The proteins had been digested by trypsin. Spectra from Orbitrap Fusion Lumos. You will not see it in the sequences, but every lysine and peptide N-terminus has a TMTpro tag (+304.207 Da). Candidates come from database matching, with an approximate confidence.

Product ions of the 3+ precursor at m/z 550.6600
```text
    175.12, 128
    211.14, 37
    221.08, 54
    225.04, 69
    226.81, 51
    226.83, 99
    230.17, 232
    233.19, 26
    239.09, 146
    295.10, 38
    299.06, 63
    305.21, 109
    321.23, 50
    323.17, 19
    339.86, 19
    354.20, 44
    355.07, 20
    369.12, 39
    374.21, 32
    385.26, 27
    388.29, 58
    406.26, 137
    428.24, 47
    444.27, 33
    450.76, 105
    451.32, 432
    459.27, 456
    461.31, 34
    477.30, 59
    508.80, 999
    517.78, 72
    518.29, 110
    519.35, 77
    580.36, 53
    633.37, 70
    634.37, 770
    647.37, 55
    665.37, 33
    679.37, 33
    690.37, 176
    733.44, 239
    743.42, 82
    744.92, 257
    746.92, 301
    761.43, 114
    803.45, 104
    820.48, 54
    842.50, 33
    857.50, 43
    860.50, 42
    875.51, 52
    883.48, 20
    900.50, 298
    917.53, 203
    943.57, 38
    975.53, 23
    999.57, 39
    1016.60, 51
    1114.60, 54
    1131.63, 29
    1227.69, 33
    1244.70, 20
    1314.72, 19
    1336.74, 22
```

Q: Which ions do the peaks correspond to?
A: 175.12 (y1) | 354.20 (y5 2+) | 820.48 (y6) | 917.53 (y7) | 459.27 (y7 2+) | 1016.60 (y8) | 508.80 (y8 2+) | 1131.63 (y9) | 1244.70 (y10) | 406.26 (b1) | 519.35 (b2) | 634.37 (b3) | 733.44 (b4) | 943.57 (b6) | 428.24 (y3-NH3) | 690.37 (y5-NH3) | 803.45 (y6-NH3) | 900.50 (y7-NH3) | 450.76 (y7-NH3 2+) | 999.57 (y8-NH3) | 1114.60 (y9-NH3) | 1227.69 (y10-NH3) | 211.14 (int. PL) | 374.21 (int. PLY) | 743.42 (int. PLYVNR) | 305.21 (cleaved tag)

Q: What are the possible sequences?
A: TIDVPLYVNRR
Certainty: very high, 99%